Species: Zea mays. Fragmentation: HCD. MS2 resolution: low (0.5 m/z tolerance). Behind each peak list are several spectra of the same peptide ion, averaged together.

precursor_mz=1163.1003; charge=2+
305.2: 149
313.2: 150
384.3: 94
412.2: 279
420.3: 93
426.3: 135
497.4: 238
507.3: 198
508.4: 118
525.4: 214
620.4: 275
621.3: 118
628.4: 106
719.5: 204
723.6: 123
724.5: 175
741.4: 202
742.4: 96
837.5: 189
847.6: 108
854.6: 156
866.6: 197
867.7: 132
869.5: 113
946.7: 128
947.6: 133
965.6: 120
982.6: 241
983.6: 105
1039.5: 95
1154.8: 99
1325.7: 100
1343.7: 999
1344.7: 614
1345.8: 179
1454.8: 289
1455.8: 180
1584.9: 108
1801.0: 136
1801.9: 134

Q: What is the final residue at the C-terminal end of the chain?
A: Residue: lysine (K).

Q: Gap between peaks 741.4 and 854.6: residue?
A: The distance between the peaks is 113.2, which fits the residue mass of leucine or isoleucine (L/I), 113.1.

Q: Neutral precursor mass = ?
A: With 1.00728 as the proton mass, (m/z − 1.00728) × 2 = 2324.186 Da.

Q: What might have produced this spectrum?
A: LPTNVSEIQPGQDVQVLSDTGK
Confidence: secure

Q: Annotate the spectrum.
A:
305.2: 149 y3
313.2: 150 ?
384.3: 94 ?
412.2: 279 ?
420.3: 93 y4
426.3: 135 b4
497.4: 238 a5
507.3: 198 y5 or b5-H2O
508.4: 118 ?
525.4: 214 b5
620.4: 275 y6
621.3: 118 y6 M+1
628.4: 106 ?
719.5: 204 y7
723.6: 123 b7-H2O
724.5: 175 b7-NH3
741.4: 202 b7
742.4: 96 b7 M+1
837.5: 189 b8-NH3
847.6: 108 y8
854.6: 156 b8
866.6: 197 ?
867.7: 132 ?
869.5: 113 ?
946.7: 128 y9
947.6: 133 ?
965.6: 120 b9-NH3
982.6: 241 b9
983.6: 105 b9 M+1
1039.5: 95 ?
1154.8: 99 ?
1325.7: 100 y13-H2O
1343.7: 999 y13
1344.7: 614 y13 M+1
1345.8: 179 ?
1454.8: 289 y14-NH3
1455.8: 180 y14-NH3 M+1
1584.9: 108 y15
1801.0: 136 y17
1801.9: 134 y17 M+1